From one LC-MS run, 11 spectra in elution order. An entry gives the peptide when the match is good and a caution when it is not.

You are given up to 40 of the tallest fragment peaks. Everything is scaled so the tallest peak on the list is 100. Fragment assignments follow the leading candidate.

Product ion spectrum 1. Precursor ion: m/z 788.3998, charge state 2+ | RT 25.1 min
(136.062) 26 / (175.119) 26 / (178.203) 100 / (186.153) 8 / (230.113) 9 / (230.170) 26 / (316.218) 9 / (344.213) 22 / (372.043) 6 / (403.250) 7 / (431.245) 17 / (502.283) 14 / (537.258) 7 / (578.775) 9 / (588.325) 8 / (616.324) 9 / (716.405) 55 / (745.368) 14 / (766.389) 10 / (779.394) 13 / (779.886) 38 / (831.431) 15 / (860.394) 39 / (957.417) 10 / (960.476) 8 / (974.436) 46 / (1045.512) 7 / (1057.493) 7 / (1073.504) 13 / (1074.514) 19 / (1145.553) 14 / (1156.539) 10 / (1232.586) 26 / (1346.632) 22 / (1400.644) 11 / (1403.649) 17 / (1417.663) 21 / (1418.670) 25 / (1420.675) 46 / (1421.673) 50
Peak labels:
175.119	y1 +R
716.405	y6
831.431	y7 +D
960.476	y8 +E
1074.514	y9 +N
1145.553	y10 +A
1232.586	y11 +S
344.213	b1 +[+229.1629]-N
431.245	b2 +S
502.283	b3 +A
616.324	b4 +N
745.368	b5 +E
860.394	b6 +D
974.436	b7 +N
1073.504	b8 +V
1057.493	y9-17
957.417	b7-17
1156.539	b9-18
316.218	a1
403.250	a2
588.325	a4
1045.512	a8
779.394	p-18(2+)
779.886	p-17(2+)
230.113	int TQ
230.170	intact tag
First choice: [+229.1629]-NSANEDNVTQVR, firm

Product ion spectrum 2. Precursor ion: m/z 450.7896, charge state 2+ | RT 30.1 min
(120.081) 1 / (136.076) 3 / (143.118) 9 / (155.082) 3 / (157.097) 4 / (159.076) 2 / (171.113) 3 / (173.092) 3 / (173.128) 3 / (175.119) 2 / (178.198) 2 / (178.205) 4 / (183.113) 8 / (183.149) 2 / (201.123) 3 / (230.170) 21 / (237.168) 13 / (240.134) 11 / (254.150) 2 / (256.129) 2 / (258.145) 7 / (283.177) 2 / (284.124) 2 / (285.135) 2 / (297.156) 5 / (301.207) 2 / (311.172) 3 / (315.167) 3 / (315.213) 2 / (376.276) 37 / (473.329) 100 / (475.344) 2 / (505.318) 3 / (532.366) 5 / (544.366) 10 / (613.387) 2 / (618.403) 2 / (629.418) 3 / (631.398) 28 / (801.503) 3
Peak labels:
376.276	y1 +K[+229.1629]
473.329	y2 +P
544.366	y3 +A
631.398	y4 +S
801.503	y6 +GI
157.097	b2 +VG
613.387	y4-18
143.118	int GI-28
159.076	int SA
171.113	int GI
173.128	int IS-28
183.113	int IS-18
201.123	int IS
240.134	int GIS-18
256.129	int SAP
258.145	int GIS
230.170	intact tag
First choice: VGISAPK[+229.1629], firm

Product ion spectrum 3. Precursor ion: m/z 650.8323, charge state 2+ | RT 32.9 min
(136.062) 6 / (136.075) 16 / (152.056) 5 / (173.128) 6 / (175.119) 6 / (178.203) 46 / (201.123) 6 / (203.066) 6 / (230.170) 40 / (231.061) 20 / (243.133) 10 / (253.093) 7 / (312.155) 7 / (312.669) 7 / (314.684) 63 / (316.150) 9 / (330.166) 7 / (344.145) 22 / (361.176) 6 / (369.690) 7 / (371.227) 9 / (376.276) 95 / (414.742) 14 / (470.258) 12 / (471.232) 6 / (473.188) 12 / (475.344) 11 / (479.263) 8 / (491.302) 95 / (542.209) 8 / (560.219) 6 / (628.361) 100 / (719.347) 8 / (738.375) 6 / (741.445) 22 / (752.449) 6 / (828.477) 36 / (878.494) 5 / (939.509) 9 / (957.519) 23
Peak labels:
376.276	y1 +K[+229.1629]
491.302	y2 +D
628.361	y3 +H
741.445	y4 +L
371.227	y4(2+)
828.477	y5 +S
414.742	y5(2+)
957.519	y6 +E
479.263	y6(2+)
231.061	b2 +DD
344.145	b3 +I
473.188	b4 +E
560.219	b5 +S
939.509	y6-18
470.258	y6-18(2+)
542.209	b5-18
203.066	a2
316.150	a3
173.128	int SL-28
201.123	int SL
243.133	int IE
253.093	int HD
312.155	int IES-18
330.166	int IES
230.170	intact tag
First choice: DDIESLHDK[+229.1629], firm

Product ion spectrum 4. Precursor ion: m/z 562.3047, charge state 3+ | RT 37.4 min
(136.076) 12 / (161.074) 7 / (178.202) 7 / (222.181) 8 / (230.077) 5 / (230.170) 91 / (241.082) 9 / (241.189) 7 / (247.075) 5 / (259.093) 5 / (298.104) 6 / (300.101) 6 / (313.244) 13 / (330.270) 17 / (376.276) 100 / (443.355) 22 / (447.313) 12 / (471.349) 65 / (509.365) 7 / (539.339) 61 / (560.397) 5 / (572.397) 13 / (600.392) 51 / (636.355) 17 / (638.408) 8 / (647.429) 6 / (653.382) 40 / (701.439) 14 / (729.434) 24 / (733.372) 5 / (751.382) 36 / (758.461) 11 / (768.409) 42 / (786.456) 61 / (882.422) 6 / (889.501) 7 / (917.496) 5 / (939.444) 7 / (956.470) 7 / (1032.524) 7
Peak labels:
376.276	y1 +K[+229.1629]
539.339	y2 +Y
653.382	y3 +N
768.409	y4 +D
956.470	y6 +GM
471.349	b2 +K[+229.1629]L
600.392	b3 +E
729.434	b4 +E
786.456	b5 +G
917.496	b6 +M
1032.524	b7 +D
636.355	y3-17
751.382	y4-17
882.422	y5-17
939.444	y6-17
330.270	a1
443.355	a2
572.397	a3
701.439	a4
758.461	a5
889.501	a6
230.077	int DN
241.082	int EE-18
247.075	int MD
259.093	int EE
136.076	imm. Y
230.170	intact tag
First choice: K[+229.1629]LEEGMDNYK[+229.1629], fair / [+229.1629]-KLEEGMDNYK[+229.1629], speculative

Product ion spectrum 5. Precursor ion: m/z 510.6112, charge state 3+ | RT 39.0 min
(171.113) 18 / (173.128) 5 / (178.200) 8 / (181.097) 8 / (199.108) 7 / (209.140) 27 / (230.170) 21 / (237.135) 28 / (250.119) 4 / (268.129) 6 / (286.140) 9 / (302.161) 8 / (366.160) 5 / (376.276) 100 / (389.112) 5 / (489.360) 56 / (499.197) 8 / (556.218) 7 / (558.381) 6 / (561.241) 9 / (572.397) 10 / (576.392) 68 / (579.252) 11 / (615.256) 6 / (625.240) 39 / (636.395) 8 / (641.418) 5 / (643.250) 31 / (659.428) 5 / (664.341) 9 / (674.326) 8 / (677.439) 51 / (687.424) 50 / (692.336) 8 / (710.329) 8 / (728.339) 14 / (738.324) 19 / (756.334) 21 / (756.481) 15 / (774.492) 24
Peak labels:
376.276	y1 +K[+229.1629]
489.360	y2 +L
576.392	y3 +S
677.439	y4 +T
774.492	y5 +P
237.135	b2 +HV
499.197	b4 +M[+15.9949]D
556.218	b5 +G
643.250	b6 +S
756.334	b7 +L
558.381	y3-18
659.428	y4-18
756.481	y5-18
366.160	b3-18
579.252	b6-64
625.240	b6-18
692.336	b7-64
738.324	b7-18
209.140	a2
615.256	a6
728.339	a7
171.113	int PT-28
181.097	int PT-18
199.108	int PT
268.129	int PTS-18
286.140	int PTS
230.170	intact tag
First choice: HVM[+15.9949]DGSLPTSLK[+229.1629], firm

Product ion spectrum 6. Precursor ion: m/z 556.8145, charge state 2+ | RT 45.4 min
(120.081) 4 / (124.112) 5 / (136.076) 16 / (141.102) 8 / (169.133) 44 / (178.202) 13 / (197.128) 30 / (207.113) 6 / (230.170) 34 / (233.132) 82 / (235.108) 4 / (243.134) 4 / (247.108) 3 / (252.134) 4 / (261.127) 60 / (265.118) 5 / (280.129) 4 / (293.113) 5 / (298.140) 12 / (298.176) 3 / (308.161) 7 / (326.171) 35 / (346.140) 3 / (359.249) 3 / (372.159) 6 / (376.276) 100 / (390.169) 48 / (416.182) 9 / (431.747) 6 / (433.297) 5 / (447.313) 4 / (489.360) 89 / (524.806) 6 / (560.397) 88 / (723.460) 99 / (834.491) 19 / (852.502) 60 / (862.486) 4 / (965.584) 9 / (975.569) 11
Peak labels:
376.276	y1 +K[+229.1629]
489.360	y2 +L
560.397	y3 +A
723.460	y4 +Y
852.502	y5 +E
965.584	y6 +L
261.127	b2 +M[+15.9949]L
390.169	b3 +E
359.249	y1-17
834.491	y5-18
197.128	b2-64
326.171	b3-64
372.159	b3-18
233.132	a2
207.113	int YA-28
235.108	int YA
243.134	int LE
265.118	int EY-28
293.113	int EY
136.076	imm. Y
230.170	intact tag
First choice: M[+15.9949]LEYALK[+229.1629], firm

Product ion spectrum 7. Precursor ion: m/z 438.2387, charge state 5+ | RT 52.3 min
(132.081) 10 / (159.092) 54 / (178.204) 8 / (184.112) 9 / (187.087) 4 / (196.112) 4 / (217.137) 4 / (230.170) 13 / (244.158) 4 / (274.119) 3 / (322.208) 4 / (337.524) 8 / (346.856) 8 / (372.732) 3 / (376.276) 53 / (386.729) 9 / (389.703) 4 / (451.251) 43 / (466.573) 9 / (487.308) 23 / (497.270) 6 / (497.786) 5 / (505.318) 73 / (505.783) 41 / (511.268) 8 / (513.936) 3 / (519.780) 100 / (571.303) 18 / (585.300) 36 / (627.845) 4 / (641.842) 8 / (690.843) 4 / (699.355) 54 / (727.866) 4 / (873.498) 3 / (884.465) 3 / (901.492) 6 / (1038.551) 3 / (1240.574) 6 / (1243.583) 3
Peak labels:
376.276	y1 +K[+229.1629]
505.318	y2 +E
322.208	b3(2+) +RK[+229.1629]E
386.729	b4(2+) +E
901.492	b5 +E
451.251	b5(2+)
1038.551	b6 +H
519.780	b6(2+)
346.856	b6(3+)
585.300	b7(2+) +M
641.842	b8(2+) +I
699.355	b9(2+) +D
466.573	b9(3+)
487.308	y2-18
244.158	y2-18(2+)
884.465	b5-17
511.268	b6-17(2+)
690.843	b9-17(2+)
873.498	a5
159.092	imm. W
230.170	intact tag
First choice: RK[+229.1629]EEEHMIDWVEK[+229.1629], firm

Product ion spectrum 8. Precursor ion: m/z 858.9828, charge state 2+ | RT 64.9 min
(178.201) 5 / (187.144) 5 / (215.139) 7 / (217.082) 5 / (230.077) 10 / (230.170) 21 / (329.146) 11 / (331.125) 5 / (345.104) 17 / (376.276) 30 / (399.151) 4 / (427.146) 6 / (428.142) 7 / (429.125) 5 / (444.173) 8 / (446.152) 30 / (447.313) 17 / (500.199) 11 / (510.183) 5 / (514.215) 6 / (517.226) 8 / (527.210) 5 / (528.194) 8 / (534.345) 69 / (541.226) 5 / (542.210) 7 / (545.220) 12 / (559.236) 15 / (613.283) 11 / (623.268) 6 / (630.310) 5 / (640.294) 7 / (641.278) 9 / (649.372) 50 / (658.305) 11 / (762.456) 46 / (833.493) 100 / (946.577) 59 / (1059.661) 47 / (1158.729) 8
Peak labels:
376.276	y1 +K[+229.1629]
447.313	y2 +A
534.345	y3 +S
649.372	y4 +D
762.456	y5 +I
833.493	y6 +A
946.577	y7 +I
1059.661	y8 +L
1158.729	y9 +V
215.139	b2 +IT
559.236	b5 +DND
658.305	b6 +V
541.226	b5-18
542.210	b5-17
640.294	b6-18
641.278	b6-17
187.144	a2
630.310	a6
217.082	int TD
230.077	int DN
329.146	int NDV
331.125	int TDN
345.104	int DND
444.173	int DNDV
446.152	int TDND
230.170	intact tag
First choice: ITDNDVLIAIDSAK[+229.1629], firm

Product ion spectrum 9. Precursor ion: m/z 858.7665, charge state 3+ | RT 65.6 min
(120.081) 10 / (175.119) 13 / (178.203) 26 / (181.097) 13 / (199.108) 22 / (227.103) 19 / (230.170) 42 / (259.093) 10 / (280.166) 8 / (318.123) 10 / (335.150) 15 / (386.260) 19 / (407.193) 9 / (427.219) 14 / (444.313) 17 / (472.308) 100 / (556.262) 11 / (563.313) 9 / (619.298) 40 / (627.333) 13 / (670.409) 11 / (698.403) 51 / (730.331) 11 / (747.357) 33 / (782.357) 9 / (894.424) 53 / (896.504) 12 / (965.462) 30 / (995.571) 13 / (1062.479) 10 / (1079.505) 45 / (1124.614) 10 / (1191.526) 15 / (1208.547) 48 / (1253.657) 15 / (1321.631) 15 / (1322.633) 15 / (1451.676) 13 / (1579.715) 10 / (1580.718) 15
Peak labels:
175.119	y1 +R
335.150	y2 +C[+57.0215]
619.298	y5 +GNL
747.357	y6 +Q
894.424	y7 +F
965.462	y8 +A
1079.505	y9 +N
1208.547	y10 +E
1321.631	y11 +I
1579.715	y13 +EE
472.308	b2 +NK[+229.1629]
698.403	b4 +PE
896.504	b6 +PT
995.571	b7 +V
1124.614	b8 +E
1253.657	b9 +E
627.333	b9(2+)
318.123	y2-17
730.331	y6-17
1062.479	y9-17
1191.526	y10-17
444.313	a2
670.409	a4
181.097	int PT-18
199.108	int PT
227.103	int PE
259.093	int EE
427.219	int EPTV
556.262	int PTVEE
120.081	imm. F
230.170	intact tag
1322.633	y11+i
1580.718	y13+i
First choice: NK[+229.1629]PEPTVEEIENAFQGNLC[+57.0215]R, firm

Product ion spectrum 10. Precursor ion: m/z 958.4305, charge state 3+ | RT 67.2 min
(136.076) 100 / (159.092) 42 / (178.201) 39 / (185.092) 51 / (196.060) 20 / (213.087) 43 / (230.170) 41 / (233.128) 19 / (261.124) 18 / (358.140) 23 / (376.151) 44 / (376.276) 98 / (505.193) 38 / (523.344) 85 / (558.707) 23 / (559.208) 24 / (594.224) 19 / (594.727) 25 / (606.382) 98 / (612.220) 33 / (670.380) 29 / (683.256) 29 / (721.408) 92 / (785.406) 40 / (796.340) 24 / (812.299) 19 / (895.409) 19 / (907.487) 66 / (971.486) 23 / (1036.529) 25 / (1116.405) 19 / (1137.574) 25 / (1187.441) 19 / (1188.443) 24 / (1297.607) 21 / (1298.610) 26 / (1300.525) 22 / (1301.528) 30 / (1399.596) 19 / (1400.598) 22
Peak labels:
376.276	y1 +K[+229.1629]
523.344	y2 +F
670.380	y3 +M[+15.9949]
785.406	y4 +D
971.486	y5 +W
213.087	b2 +DP
376.151	b3 +Y
505.193	b4 +E
1116.405	b10
558.707	b10(2+)
1187.441	b11 +A
594.224	b11(2+)
1300.525	b12 +L
1399.596	b13 +V
606.382	y3-64
721.408	y4-64
907.487	y5-64
1036.529	y6-64
1137.574	y7-64
1297.607	y8-64
358.140	b3-18
185.092	a2
233.128	int PY-28
261.124	int PY
136.076	imm. Y
159.092	imm. W
230.170	intact tag
559.208	b10(2+)+i
594.727	b11(2+)+i
1188.443	b11+i
1298.610	y8-64+i
1301.528	b12+i
1400.598	b13+i
First choice: DPYEAC[+57.0215]DGAHALVIC[+57.0215]TEWDM[+15.9949]FK[+229.1629], firm

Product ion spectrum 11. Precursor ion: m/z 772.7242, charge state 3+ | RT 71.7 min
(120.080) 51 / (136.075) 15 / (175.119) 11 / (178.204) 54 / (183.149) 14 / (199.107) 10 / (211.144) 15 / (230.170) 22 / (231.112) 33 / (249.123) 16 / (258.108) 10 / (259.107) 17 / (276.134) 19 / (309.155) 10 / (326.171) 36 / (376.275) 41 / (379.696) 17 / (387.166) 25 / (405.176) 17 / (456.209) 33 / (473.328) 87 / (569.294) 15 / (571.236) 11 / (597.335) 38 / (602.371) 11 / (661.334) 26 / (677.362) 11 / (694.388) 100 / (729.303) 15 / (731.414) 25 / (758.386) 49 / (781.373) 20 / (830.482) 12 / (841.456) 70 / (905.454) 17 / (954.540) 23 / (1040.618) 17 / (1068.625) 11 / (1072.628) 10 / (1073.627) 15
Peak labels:
175.119	y1 +R
661.334	y5
758.386	y6 +P
379.696	y6(2+)
905.454	y7 +F
405.176	b3 +EFQ
597.335	y5-64
694.388	y6-64
841.456	y7-64
954.540	y8-64
259.107	b2-18
387.166	b3-18
249.123	a2
326.171	int PLD
456.209	int PTQE
569.294	int PTQEL
120.080	imm. F
First choice: EFQPLDPTQELIFPPELM[+15.9949]R, good

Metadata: Source organism: Mus musculus. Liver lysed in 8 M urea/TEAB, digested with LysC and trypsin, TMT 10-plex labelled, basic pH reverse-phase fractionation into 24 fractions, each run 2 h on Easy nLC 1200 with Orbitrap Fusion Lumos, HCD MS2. Recorded for this sample: run type: fraction series; material: liver; genotype: Hlcs floxed; time: 24 h fasted; tmt mix: eGFP-injected control and iCre-injected Hlcs liver knockout; fraction: 17. The digestion used trypsin. For these measurements the instrument was Orbitrap Fusion Lumos and fragmentation was done by HCD.